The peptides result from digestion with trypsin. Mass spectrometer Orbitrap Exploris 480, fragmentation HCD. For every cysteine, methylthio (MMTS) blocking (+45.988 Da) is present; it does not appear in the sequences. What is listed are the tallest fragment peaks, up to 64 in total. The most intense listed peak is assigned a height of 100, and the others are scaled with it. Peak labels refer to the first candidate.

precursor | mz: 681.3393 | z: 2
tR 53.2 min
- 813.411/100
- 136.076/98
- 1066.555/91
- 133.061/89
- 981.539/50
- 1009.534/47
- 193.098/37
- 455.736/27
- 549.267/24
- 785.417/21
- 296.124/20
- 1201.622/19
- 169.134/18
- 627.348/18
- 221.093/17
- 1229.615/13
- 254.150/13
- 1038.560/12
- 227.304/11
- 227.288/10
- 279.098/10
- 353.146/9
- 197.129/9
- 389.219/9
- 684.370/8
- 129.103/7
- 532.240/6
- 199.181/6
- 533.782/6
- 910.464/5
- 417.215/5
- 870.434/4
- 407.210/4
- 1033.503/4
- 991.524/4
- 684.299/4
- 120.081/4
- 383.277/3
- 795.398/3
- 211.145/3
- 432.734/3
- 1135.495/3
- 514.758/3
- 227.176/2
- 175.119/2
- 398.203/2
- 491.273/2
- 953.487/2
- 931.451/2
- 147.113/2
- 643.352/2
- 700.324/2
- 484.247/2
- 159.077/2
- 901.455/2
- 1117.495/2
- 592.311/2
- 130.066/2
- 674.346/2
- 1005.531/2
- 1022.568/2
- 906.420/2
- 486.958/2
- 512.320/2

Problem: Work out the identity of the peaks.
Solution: [(813.41, "b_7"), (136.08, "immonium Y"), (1066.56, "b_10"), (133.06, "y_1"), (981.54, "a_9"), (1009.53, "b_9"), (193.10, "GY-CO internal"), (455.74, "b_8 2+"), (549.27, "y_5"), (785.42, "a_7"), (296.12, "y_2"), (1201.62, "a_11"), (169.13, "PV-CO internal"), (627.35, "b_5"), (221.09, "GY internal"), (1229.62, "b_11"), (254.15, "PVG internal"), (1038.56, "a_10"), (279.10, "y_2-NH3"), (353.15, "y_3"), (197.13, "PV internal"), (684.37, "b_6"), (532.24, "y_5-NH3"), (199.18, "a_2"), (533.78, "b_10 2+"), (910.46, "b_8"), (417.22, "PVGY internal"), (407.21, "b_7 2+"), (991.52, "b_9-H2O"), (383.28, "b_3"), (795.40, "b_7-H2O"), (1135.50, "y_10"), (227.18, "b_2"), (398.20, "b_7-H2O 2+"), (1117.50, "y_10-H2O"), (512.32, "b_4")]

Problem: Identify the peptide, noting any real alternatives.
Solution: ILREDGEPVGYN
Posterior probability: 0.99

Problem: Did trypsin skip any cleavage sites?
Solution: Missed cleavages: 1; C-terminal to R3.

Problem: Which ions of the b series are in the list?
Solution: b2, b3, b4, b5, b6, b7, b8, b9, b10 and b11.

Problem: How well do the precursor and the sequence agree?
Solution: The error is +1.3 ppm relative to the theoretical m/z of 681.3384.